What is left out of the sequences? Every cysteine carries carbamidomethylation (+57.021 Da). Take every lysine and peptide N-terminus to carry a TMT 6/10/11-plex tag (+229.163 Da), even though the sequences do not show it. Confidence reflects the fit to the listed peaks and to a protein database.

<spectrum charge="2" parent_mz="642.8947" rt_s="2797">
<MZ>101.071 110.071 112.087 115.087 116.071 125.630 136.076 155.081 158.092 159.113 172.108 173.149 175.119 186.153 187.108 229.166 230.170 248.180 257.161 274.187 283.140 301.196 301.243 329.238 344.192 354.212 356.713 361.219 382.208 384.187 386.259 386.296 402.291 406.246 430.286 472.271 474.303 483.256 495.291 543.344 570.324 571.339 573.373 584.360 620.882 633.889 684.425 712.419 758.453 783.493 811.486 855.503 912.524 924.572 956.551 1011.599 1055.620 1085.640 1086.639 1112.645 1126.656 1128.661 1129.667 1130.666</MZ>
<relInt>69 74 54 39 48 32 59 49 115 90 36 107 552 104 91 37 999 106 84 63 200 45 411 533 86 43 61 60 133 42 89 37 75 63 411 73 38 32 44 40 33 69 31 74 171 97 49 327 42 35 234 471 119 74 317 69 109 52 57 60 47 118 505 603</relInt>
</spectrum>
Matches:
#1 VTPGQVISVR - 0.99
PTMs: only the fixed ones | Elemental formula: C54[13C]4H102N15[15N]O16 | Monoisotopic mass: 1283.7764 Da | Matched intensity: 66% | Cleavages seen: 9 of 9 | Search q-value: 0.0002 | Order not fixed by the main ion series: none
Matched peaks: {"101.071": "immonium Q", "112.087": "immonium R-NH3", "155.081": "internal PG", "158.092": "y1-NH3", "159.113": "internal SV-CO", "175.119": "y1", "187.108": "internal SV", "230.170": "tag ion", "257.161": "y2-NH3", "274.187": "y2", "283.140": "internal PGQ", "301.243": "a1", "329.238": "b1", "344.192": "y3-NH3", "361.219": "y3", "382.208": "internal PGQV", "384.187": "internal TPGQ", "402.291": "a2", "430.286": "b2", "474.303": "y4", "495.291": "internal PGQVI", "573.373": "y5", "584.360": "b4", "633.889": "precursor-H2O²⁺", "684.425": "a5", "712.419": "b5", "758.453": "y7", "783.493": "a6", "811.486": "b6", "855.503": "y8", "924.572": "b7", "956.551": "y9", "1011.599": "b8"}

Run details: Enzymatic digestion was performed using trypsin. Which instrument and fragmentation? Q Exactive and HCD.